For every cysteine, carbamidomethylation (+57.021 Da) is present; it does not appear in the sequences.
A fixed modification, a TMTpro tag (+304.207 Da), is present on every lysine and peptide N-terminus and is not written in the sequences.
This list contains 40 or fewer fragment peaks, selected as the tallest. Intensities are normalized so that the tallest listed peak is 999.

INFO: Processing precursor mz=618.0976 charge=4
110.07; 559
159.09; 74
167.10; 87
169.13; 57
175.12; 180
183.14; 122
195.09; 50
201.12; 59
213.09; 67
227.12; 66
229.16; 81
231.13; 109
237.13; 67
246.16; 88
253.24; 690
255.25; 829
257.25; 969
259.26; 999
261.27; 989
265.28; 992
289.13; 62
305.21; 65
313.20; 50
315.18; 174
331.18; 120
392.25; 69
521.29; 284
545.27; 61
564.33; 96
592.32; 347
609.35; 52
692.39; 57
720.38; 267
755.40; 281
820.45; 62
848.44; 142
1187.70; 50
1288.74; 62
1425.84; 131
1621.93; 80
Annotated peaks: {"175.12": "y1 +R", "246.16": "y2 +A", "545.27": "y5 +SPD", "755.40": "y7 +PL", "1187.70": "y8 +K", "1288.74": "y9 +T", "1425.84": "y10 +H", "1621.93": "y12 +PV", "392.25": "b1 +S", "521.29": "b2 +E", "592.32": "b3 +A", "720.38": "b4 +Q", "848.44": "b5 +Q", "564.33": "a3", "692.39": "a4", "110.07": "H immonium", "305.21": "tag ion"}
Call: SEAQQPVHTKPLSPDAR [confident]
Mods: only the fixed ones; Theoretical neutral mass: 2468.3633 Da; Matched intensity: 29%; Cleavages seen: 12 of 16; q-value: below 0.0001; From protein: LIM domain and actin binding 1 (Lima1, G3HX69); Location: 350-366; Taxon: Cricetulus griseus

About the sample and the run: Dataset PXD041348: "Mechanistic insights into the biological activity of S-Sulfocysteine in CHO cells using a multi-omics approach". Organism of origin: Cricetulus griseus. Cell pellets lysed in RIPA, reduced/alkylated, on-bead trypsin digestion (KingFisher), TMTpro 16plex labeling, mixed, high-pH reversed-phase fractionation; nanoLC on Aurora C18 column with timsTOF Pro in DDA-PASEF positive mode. Conditions of this sample: run type: fraction series; strain: CHO-K1 GS; material: cells; extract: tryptic peptides, high pH reversed-phase fraction; fraction: fraction 3. Cleaved with trypsin. Spectra from timsTOF Pro.